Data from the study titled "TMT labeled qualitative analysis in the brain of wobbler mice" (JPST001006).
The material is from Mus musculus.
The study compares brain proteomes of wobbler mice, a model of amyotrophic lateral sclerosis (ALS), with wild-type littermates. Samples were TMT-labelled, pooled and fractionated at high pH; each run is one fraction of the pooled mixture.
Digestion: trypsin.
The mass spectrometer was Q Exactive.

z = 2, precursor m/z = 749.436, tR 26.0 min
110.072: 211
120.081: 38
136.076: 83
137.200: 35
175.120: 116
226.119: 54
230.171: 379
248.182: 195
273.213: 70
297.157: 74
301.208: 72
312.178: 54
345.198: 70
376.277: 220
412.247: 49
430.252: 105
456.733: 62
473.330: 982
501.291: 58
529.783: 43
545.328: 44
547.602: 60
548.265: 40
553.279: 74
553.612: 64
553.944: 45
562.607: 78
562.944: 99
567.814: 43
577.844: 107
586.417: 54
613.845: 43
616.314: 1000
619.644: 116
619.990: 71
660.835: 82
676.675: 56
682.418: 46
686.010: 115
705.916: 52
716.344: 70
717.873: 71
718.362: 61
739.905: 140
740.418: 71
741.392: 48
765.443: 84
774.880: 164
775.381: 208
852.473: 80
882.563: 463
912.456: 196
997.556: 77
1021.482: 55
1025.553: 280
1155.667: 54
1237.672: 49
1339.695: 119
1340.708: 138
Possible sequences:
- [+229.1629]-AEADPQAIPK[+229.1629]	confident
Molecular formula: C61[13C]8H114N14[15N]2O20
Theoretical neutral mass: 1496.8604 Da
Share of listed intensity explained: 54%
Backbone bonds with an ion: 7 of 9
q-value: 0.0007
Protein: Methyl-CpG-binding protein 2 (Mecp2, Q9Z2D6)
Location: 257-266
Order not shown by the fragments: P5-A7
Fragment annotation:
| m/z | ion |
|---|---|
| 376.277 | y1 |
| 473.330 | y2 |
| 586.417 | y3 |
| 882.563 | y6 |
| 301.208 | b1 |
| 430.252 | b2 |
| 501.291 | b3 |
| 616.314 | b4 |
| 912.456 | b7 |
| 1025.553 | b8 |
| 412.247 | b2-H2O |
| 273.213 | a1 |
| 997.556 | a8 |
| 226.119 | int(PQ) |
| 297.157 | int(PQA) |
| 230.171 | whole tag |